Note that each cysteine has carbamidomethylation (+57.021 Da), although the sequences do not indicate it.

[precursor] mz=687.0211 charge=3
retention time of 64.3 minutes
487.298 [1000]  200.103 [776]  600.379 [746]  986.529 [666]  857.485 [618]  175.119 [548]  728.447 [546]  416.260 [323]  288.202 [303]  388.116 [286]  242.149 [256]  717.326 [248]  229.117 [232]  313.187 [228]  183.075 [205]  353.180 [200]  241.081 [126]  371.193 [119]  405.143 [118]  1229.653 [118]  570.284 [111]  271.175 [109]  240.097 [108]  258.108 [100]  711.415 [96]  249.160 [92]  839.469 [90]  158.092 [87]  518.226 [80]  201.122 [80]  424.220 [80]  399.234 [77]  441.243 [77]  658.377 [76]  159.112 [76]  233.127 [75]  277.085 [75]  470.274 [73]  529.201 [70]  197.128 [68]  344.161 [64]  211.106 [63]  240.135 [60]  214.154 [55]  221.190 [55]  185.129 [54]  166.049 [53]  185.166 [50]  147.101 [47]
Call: AQIQEM(+15.99)IGSVEEQLAQLR
Estimated probability: 99%
Modifications: oxidation on M6
Calculated mass: 2058.0416 Da
Mass error: -0.0 ppm
From protein: Keratin, type I cytoskeletal 14 (KRT14, P02533)
Protein positions: 371-388
Taxon: Homo sapiens
Peptide ends: one end was not made by the enzyme
Stretches of unproven order: A1-Q2, G8-V10
Annotated peaks: 158.092: y_1-17; 175.119: y_1; 183.075: b_2-17; 185.129: internal LA; 200.103: b_2; 201.122: internal VE-28; 211.106: internal VE-18; 214.154: internal QI-28; 229.117: internal VE; 240.097: internal QE-18; 242.149: internal QI; 258.108: internal QE; 271.175: y_2-17; 277.085: internal EM(+15.99); 288.202: y_2; 313.187: b_3; 353.180: internal IQE-18; 371.193: internal IQE; 399.234: y_3-17; 405.143: internal QEM(+15.99); 416.260: y_3; 424.220: b_4-17; 441.243: b_4; 470.274: y_4-17; 487.298: y_4; 518.226: internal IQEM(+15.99); 570.284: b_5; 600.379: y_5; 711.415: y_6-17; 717.326: b_6; 728.447: y_6; 839.469: y_7-18; 857.485: y_7; 986.529: y_8; 1229.653: y_11

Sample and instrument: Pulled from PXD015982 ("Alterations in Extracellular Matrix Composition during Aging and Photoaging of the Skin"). This one is from Homo sapiens. Digestion of the proteins employed trypsin. The data come from LTQ Orbitrap Velos.